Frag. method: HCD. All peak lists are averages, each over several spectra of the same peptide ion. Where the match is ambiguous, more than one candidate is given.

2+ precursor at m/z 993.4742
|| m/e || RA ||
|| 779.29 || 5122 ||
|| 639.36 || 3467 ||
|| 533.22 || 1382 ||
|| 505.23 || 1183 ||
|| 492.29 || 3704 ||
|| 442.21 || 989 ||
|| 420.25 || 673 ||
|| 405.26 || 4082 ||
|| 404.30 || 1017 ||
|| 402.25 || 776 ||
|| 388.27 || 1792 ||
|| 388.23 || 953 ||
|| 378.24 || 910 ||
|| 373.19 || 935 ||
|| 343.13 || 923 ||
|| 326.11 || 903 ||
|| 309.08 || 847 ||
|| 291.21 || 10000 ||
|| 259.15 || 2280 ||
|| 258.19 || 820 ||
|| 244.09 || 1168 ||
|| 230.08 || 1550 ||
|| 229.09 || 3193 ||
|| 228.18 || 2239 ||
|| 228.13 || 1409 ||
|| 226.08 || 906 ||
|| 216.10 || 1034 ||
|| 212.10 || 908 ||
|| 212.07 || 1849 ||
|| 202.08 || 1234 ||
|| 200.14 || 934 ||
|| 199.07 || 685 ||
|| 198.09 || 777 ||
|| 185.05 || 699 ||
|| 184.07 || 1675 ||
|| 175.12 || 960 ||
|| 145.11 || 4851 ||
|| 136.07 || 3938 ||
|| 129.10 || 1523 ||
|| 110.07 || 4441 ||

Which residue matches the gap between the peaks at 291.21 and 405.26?
The step is 114.05; asparagine (N) has residue mass 114.04 and matches it.

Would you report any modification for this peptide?
Yes, as follows: an iTRAQ 4-plex tag on the N-terminus, carbamidomethylation on C3 and an iTRAQ 4-plex tag on K14.

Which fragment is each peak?
whole tag: 145.11
internal SN-H2O: 184.07
internal IN-CO: 200.14
internal SN: 202.08
internal IN: 228.13
internal NN: 229.09
b1: 259.15
y1: 291.21
internal NNN: 343.13
b2: 373.19
y2-NH3: 388.23
y2: 405.26
y3: 492.29
a3: 505.23
b3: 533.22
y4: 639.36
b5: 779.29

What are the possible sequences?
[+144.1021]-NNC[+57.0215]MDINNNIFSNK[+144.1021]
Conf.: 99%
Other candidates: none close